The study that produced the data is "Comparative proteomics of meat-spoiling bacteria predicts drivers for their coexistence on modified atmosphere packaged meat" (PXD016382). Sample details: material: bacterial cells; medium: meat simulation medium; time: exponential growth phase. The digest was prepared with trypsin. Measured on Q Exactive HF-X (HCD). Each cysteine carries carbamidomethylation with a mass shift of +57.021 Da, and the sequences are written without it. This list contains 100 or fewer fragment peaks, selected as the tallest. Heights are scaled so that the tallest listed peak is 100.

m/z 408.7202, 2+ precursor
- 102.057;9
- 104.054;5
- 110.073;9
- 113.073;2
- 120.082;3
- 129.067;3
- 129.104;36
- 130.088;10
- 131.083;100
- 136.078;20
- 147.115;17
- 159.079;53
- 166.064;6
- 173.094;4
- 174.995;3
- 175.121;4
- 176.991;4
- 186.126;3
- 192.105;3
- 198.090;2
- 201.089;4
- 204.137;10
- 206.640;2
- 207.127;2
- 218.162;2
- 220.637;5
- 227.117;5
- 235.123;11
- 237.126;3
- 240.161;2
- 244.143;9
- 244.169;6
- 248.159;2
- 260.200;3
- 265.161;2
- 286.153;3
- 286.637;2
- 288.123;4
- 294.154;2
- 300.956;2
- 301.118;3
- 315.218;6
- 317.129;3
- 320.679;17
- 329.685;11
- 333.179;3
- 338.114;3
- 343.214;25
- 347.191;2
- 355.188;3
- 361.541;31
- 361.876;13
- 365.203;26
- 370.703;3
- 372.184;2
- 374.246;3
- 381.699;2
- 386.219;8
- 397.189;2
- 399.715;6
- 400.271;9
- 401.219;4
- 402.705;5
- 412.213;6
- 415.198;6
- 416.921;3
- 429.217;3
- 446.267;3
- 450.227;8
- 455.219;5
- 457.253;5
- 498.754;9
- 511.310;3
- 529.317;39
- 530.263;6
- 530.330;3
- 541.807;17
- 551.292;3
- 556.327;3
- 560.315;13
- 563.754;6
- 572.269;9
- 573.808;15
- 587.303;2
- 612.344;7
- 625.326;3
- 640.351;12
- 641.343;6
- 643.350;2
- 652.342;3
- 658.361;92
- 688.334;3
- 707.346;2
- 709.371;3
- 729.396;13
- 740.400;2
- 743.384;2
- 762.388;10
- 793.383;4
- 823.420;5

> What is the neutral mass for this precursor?
815.426 Da = 2 × (m/z − 1.00728).

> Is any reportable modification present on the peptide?
Nope.

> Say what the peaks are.
m/z 147.115: y1 +K
m/z 244.169: y2 +P
m/z 400.271: y3 +R
m/z 529.317: y4 +E
m/z 265.161: y4^2
m/z 658.361: y5 +E
m/z 329.685: y5^2
m/z 729.396: y6 +A
m/z 365.203: y6^2
m/z 159.079: b2 +SA
m/z 288.123: b3 +E
m/z 129.104: y1-H2O
m/z 130.088: y1-NH3
m/z 511.310: y4-H2O
m/z 640.351: y5-H2O
m/z 320.679: y5-H2O^2
m/z 131.083: a2
m/z 399.715: precursor-H2O^2
m/z 173.094: AE-CO internal
m/z 201.089: AE internal
m/z 286.153: ER internal
m/z 397.189: EER-H2O internal
m/z 415.198: EER internal
m/z 102.057: imm(E)

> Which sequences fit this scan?
SAEERPK
Confidence: firm

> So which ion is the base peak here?
m/z 131.083, ion a2, the first 2 residues (SA), charge 1+, minus CO.